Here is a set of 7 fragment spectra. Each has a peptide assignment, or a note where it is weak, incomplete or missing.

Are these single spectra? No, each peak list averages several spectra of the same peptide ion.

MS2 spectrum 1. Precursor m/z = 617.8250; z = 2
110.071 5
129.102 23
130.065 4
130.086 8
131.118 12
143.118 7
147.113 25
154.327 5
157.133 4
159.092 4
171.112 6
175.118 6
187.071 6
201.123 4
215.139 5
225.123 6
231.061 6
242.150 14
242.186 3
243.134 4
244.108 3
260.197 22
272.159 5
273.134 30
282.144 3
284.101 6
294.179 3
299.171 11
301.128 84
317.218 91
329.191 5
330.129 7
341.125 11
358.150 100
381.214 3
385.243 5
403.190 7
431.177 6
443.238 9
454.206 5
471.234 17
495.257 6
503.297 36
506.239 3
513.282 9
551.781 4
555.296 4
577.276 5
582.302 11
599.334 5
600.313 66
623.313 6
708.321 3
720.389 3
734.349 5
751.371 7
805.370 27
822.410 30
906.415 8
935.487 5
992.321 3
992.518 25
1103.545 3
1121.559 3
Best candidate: LQ(+0.98)GIAQQNSFK
Estimated confidence: very high
Molecular formula: C54H87N15O18
Marked peaks:
110.071 5 n/a
129.102 23 y1-H2O
130.065 4 n/a
130.086 8 y1-NH3
131.118 12 n/a
143.118 7 n/a
147.113 25 y1
154.327 5 n/a
157.133 4 n/a
159.092 4 n/a
171.112 6 n/a
175.118 6 n/a
187.071 6 n/a
201.123 4 n/a
215.139 5 a2
225.123 6 b2-H2O
231.061 6 n/a
242.150 14 internal-GIA
242.186 3 n/a
243.134 4 b2
244.108 3 n/a
260.197 22 n/a
272.159 5 a3
273.134 30 n/a
282.144 3 b3-H2O
284.101 6 n/a
294.179 3 y2
299.171 11 n/a
301.128 84 n/a
317.218 91 n/a
329.191 5 n/a
330.129 7 n/a
341.125 11 n/a
358.150 100 n/a
381.214 3 y3
385.243 5 n/a
403.190 7 y7-NH3(2+)
431.177 6 n/a
443.238 9 n/a
454.206 5 n/a
471.234 17 n/a
495.257 6 y4
503.297 36 n/a
506.239 3 n/a
513.282 9 n/a
551.781 4 n/a
555.296 4 n/a
577.276 5 n/a
582.302 11 n/a
599.334 5 n/a
600.313 66 n/a
623.313 6 y5
708.321 3 n/a
720.389 3 n/a
734.349 5 y6-NH3
751.371 7 y6
805.370 27 n/a
822.410 30 y7
906.415 8 n/a
935.487 5 y8
992.321 3 n/a
992.518 25 y9
1103.545 3 y10-H2O
1121.559 3 y10

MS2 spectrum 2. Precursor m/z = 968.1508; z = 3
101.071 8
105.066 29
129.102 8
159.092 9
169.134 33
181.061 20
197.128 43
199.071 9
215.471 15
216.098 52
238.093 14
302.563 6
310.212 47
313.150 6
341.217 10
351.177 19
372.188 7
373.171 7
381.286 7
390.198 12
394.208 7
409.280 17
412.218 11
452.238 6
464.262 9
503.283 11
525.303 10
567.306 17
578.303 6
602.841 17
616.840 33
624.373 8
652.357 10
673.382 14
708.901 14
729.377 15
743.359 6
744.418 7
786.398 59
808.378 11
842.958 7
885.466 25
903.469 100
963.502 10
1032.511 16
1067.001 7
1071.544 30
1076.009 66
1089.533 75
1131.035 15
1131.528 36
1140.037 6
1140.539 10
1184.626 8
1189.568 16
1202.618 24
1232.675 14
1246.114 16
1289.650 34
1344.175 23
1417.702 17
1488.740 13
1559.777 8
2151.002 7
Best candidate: SQPVLVQPGQTGAMNSTLWVGPEIQDK with a sodium ion in place of a proton (+21.982 Da); the site is not settled
Estimated confidence: high
Organism: Escherichia coli
Marked peaks:
101.071 8 immonium Q
105.066 29 n/a
129.102 8 y1-H2O
159.092 9 immonium W
169.134 33 n/a
181.061 20 n/a
197.128 43 n/a
199.071 9 b2-NH3
215.471 15 n/a
216.098 52 b2
238.093 14 n/a
302.563 6 n/a
310.212 47 internal-PVL
313.150 6 b3
341.217 10 internal-LVQ
351.177 19 n/a
372.188 7 y3-H2O
373.171 7 y3-NH3
381.286 7 n/a
390.198 12 y3
394.208 7 b4-H2O
409.280 17 internal-PVLV
412.218 11 b4
452.238 6 n/a
464.262 9 n/a
503.283 11 y4
525.303 10 b5
567.306 17 n/a
578.303 6 n/a
602.841 17 n/a
616.840 33 n/a
624.373 8 b6
652.357 10 n/a
673.382 14 n/a
708.901 14 n/a
729.377 15 n/a
743.359 6 n/a
744.418 7 n/a
786.398 59 n/a
808.378 11 y7
842.958 7 n/a
885.466 25 n/a
903.469 100 n/a
963.502 10 n/a
1032.511 16 n/a
1067.001 7 y20-H2O(2+)
1071.544 30 n/a
1076.009 66 y20(2+)
1089.533 75 n/a
1131.035 15 y21-H2O(2+)
1131.528 36 y21-NH3(2+)
1140.037 6 y21(2+)
1140.539 10 y21(2+) 13C
1184.626 8 n/a
1189.568 16 y22(2+)
1202.618 24 n/a
1232.675 14 n/a
1246.114 16 y23(2+)
1289.650 34 y11-H2O
1344.175 23 y25(2+)
1417.702 17 n/a
1488.740 13 n/a
1559.777 8 n/a
2151.002 7 y20

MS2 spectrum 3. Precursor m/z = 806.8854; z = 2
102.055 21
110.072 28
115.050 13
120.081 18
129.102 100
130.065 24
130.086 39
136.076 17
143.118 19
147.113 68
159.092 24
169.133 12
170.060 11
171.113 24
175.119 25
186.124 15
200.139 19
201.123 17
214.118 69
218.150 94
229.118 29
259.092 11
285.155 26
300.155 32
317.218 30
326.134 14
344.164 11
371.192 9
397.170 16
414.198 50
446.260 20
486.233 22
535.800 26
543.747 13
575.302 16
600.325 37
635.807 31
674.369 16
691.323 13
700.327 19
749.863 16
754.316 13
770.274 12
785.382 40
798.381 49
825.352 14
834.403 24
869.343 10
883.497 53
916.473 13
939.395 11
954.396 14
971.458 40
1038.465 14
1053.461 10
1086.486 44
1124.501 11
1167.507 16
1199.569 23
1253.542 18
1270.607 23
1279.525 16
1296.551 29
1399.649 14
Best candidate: (+43.01)-AVEALDHC(+57.02)VEEVAK
Estimated confidence: very high
Molecular formula: C67H109N19O25S | Organism: Escherichia coli
Marked peaks:
102.055 21 immonium E
110.072 28 immonium H
115.050 13 b1
120.081 18 n/a
129.102 100 y1-H2O
130.065 24 n/a
130.086 39 y1-NH3
136.076 17 n/a
143.118 19 internal-VA-CO
147.113 68 y1
159.092 24 n/a
169.133 12 n/a
170.060 11 n/a
171.113 24 internal-VA
175.119 25 n/a
186.124 15 a2
200.139 19 y2-H2O
201.123 17 y2-NH3
214.118 69 b2
218.150 94 y2
229.118 29 internal-VE
259.092 11 internal-EE
285.155 26 n/a
300.155 32 internal-VEA
317.218 30 y3
326.134 14 n/a
344.164 11 n/a
371.192 9 n/a
397.170 16 internal-HC(+57.02)V
414.198 50 b4
446.260 20 y4
486.233 22 y8(2+)
535.800 26 n/a
543.747 13 y9(2+)
575.302 16 y5
600.325 37 n/a
635.807 31 y11(2+)
674.369 16 y6
691.323 13 y12-H2O(2+)
700.327 19 y12(2+)
749.863 16 y13(2+)
754.316 13 n/a
770.274 12 n/a
785.382 40 n/a
798.381 49 n/a
825.352 14 n/a
834.403 24 y7
869.343 10 n/a
883.497 53 n/a
916.473 13 n/a
939.395 11 b8
954.396 14 n/a
971.458 40 y8
1038.465 14 b9
1053.461 10 n/a
1086.486 44 y9
1124.501 11 n/a
1167.507 16 b10
1199.569 23 y10
1253.542 18 n/a
1270.607 23 y11
1279.525 16 n/a
1296.551 29 b11
1399.649 14 y12

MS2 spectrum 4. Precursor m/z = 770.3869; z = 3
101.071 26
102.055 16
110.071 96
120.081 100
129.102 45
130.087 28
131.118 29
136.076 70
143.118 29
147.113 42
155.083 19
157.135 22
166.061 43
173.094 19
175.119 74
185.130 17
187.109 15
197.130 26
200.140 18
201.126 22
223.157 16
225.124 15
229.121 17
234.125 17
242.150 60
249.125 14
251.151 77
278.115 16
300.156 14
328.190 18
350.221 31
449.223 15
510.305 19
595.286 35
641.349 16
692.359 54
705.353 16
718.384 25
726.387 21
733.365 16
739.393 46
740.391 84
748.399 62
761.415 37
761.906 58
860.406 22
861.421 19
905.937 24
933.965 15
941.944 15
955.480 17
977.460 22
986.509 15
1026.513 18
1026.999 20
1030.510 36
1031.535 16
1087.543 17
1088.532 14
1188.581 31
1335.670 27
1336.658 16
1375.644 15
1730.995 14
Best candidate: IHVAYGYGLFTGGLGAHYGAER
Estimated confidence: very high
Molecular formula: C107H153N29O29 | Organism: Escherichia coli
Marked peaks:
101.071 26 n/a
102.055 16 immonium E
110.071 96 immonium H
120.081 100 immonium F
129.102 45 n/a
130.087 28 n/a
131.118 29 n/a
136.076 70 immonium Y
143.118 29 n/a
147.113 42 n/a
155.083 19 n/a
157.135 22 n/a
166.061 43 n/a
173.094 19 n/a
175.119 74 y1
185.130 17 n/a
187.109 15 n/a
197.130 26 n/a
200.140 18 n/a
201.126 22 n/a
223.157 16 a2
225.124 15 n/a
229.121 17 n/a
234.125 17 n/a
242.150 60 internal-LGA
249.125 14 n/a
251.151 77 b2
278.115 16 internal-GYG
300.156 14 n/a
328.190 18 n/a
350.221 31 b3
449.223 15 n/a
510.305 19 n/a
595.286 35 y5
641.349 16 b6
692.359 54 n/a
705.353 16 n/a
718.384 25 n/a
726.387 21 n/a
733.365 16 n/a
739.393 46 n/a
740.391 84 n/a
748.399 62 n/a
761.415 37 n/a
761.906 58 n/a
860.406 22 y8
861.421 19 b8
905.937 24 n/a
933.965 15 n/a
941.944 15 n/a
955.480 17 y9-H2O
977.460 22 n/a
986.509 15 n/a
1026.513 18 n/a
1026.999 20 n/a
1030.510 36 y10
1031.535 16 n/a
1087.543 17 y11
1088.532 14 y11 13C
1188.581 31 y12
1335.670 27 y13
1336.658 16 b13
1375.644 15 n/a
1730.995 14 n/a

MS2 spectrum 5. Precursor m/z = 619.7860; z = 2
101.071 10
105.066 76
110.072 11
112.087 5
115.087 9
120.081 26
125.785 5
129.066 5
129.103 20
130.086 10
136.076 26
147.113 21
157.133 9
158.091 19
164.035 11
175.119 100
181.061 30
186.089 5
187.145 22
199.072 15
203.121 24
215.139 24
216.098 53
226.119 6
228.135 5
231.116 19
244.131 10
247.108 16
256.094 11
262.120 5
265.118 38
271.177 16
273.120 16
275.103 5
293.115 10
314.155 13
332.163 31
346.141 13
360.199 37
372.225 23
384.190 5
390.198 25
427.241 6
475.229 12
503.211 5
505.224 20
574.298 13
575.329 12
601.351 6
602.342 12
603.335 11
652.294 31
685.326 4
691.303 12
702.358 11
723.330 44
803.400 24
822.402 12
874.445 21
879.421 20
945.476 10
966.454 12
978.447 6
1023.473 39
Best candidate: SQGSGVAFDNEK
Estimated confidence: very high
Molecular formula: C51H79N15O21 | Organism: Escherichia coli
Marked peaks:
101.071 10 immonium Q
105.066 76 n/a
110.072 11 n/a
112.087 5 n/a
115.087 9 n/a
120.081 26 immonium F
125.785 5 n/a
129.066 5 n/a
129.103 20 y1-H2O
130.086 10 y1-NH3
136.076 26 n/a
147.113 21 y1
157.133 9 n/a
158.091 19 n/a
164.035 11 n/a
175.119 100 n/a
181.061 30 n/a
186.089 5 n/a
187.145 22 n/a
199.072 15 b2-NH3
203.121 24 n/a
215.139 24 n/a
216.098 53 b2
226.119 6 internal-SGV-H2O
228.135 5 internal-GVA
231.116 19 n/a
244.131 10 internal-SGV
247.108 16 n/a
256.094 11 b3-NH3
262.120 5 n/a
265.118 38 n/a
271.177 16 n/a
273.120 16 b3
275.103 5 n/a
293.115 10 n/a
314.155 13 n/a
332.163 31 n/a
346.141 13 n/a
360.199 37 n/a
372.225 23 n/a
384.190 5 n/a
390.198 25 y3
427.241 6 n/a
475.229 12 n/a
503.211 5 n/a
505.224 20 y4
574.298 13 n/a
575.329 12 n/a
601.351 6 n/a
602.342 12 n/a
603.335 11 n/a
652.294 31 y5
685.326 4 n/a
691.303 12 n/a
702.358 11 n/a
723.330 44 y6
803.400 24 n/a
822.402 12 y7
874.445 21 n/a
879.421 20 y8
945.476 10 n/a
966.454 12 y9
978.447 6 n/a
1023.473 39 y10

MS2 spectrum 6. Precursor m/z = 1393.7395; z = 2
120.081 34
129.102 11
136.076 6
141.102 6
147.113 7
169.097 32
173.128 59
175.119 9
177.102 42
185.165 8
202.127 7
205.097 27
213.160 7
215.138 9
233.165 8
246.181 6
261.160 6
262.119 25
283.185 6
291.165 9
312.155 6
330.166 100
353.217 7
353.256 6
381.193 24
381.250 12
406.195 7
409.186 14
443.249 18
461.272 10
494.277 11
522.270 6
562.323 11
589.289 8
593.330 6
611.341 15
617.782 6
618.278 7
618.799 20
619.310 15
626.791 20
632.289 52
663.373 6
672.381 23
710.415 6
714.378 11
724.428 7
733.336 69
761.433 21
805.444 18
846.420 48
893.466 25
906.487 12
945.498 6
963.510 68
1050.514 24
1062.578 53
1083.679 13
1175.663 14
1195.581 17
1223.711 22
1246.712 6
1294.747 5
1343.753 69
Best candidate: TSHTSIM(+15.99)ARSLELPAIVGTGSVTSQVK
Estimated confidence: high
Molecular formula: C118H204N34O41S | Organism: Escherichia coli
Marked peaks:
120.081 34 n/a
129.102 11 y1-H2O
136.076 6 n/a
141.102 6 n/a
147.113 7 y1
169.097 32 n/a
173.128 59 n/a
175.119 9 n/a
177.102 42 n/a
185.165 8 n/a
202.127 7 n/a
205.097 27 n/a
213.160 7 n/a
215.138 9 n/a
233.165 8 n/a
246.181 6 y2
261.160 6 n/a
262.119 25 n/a
283.185 6 n/a
291.165 9 n/a
312.155 6 internal-SLE-H2O
330.166 100 internal-SLE
353.217 7 n/a
353.256 6 n/a
381.193 24 n/a
381.250 12 internal-PAIV
406.195 7 n/a
409.186 14 b4-H2O
443.249 18 internal-SLEL
461.272 10 y4
494.277 11 n/a
522.270 6 n/a
562.323 11 y5
589.289 8 n/a
593.330 6 n/a
611.341 15 n/a
617.782 6 n/a
618.278 7 n/a
618.799 20 n/a
619.310 15 n/a
626.791 20 n/a
632.289 52 n/a
663.373 6 y14-H2O(2+)
672.381 23 y14(2+)
710.415 6 n/a
714.378 11 n/a
724.428 7 n/a
733.336 69 n/a
761.433 21 n/a
805.444 18 y8
846.420 48 n/a
893.466 25 n/a
906.487 12 y9
945.498 6 y10-H2O
963.510 68 y10
1050.514 24 n/a
1062.578 53 y11
1083.679 13 n/a
1175.663 14 y12
1195.581 17 n/a
1223.711 22 n/a
1246.712 6 n/a
1294.747 5 n/a
1343.753 69 y14

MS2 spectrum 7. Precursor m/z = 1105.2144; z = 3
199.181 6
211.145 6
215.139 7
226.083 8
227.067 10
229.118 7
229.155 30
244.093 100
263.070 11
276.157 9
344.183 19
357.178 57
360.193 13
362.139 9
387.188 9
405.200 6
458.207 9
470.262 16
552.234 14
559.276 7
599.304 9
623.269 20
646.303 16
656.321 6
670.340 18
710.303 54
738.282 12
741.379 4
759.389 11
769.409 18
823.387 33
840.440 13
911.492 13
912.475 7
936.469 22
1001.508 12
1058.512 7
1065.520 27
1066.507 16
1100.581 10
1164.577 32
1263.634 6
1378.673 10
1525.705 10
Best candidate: MSITKDQIIEAVAAMSVM(+15.99)DVVELISAM(+15.99)EEK
Estimated confidence: moderate
Lower-ranked matches: MSITKDQIIEAVAAM(+15.99)SVMDVVELISAM(+15.99)EEK [very low]; M(+15.99)SITKDQIIEAVAAMSVMDVVELISAM(+15.99)EEK [very low]
The doubt is over which residue is modified.
Organism: Escherichia coli
Marked peaks, assuming the first:
199.181 6 n/a
211.145 6 n/a
215.139 7 n/a
226.083 8 n/a
227.067 10 n/a
229.118 7 n/a
229.155 30 n/a
244.093 100 n/a
263.070 11 n/a
276.157 9 y2
344.183 19 n/a
357.178 57 internal-DQI
360.193 13 n/a
362.139 9 internal-VM(+15.99)D
387.188 9 y3-H2O
405.200 6 y3
458.207 9 n/a
470.262 16 internal-DQII
552.234 14 y4
559.276 7 y5-CH4SO
599.304 9 n/a
623.269 20 y5
646.303 16 y6-CH4SO
656.321 6 n/a
670.340 18 n/a
710.303 54 y6
738.282 12 n/a
741.379 4 n/a
759.389 11 y7-CH4SO
769.409 18 n/a
823.387 33 y7
840.440 13 n/a
911.492 13 n/a
912.475 7 n/a
936.469 22 y8
1001.508 12 y9-CH4SO
1058.512 7 n/a
1065.520 27 y9
1066.507 16 b20-H2O(2+)
1100.581 10 y10-CH4SO
1164.577 32 y10
1263.634 6 y11
1378.673 10 y12
1525.705 10 y13

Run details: Organism: Escherichia coli. The fragments were produced by HCD.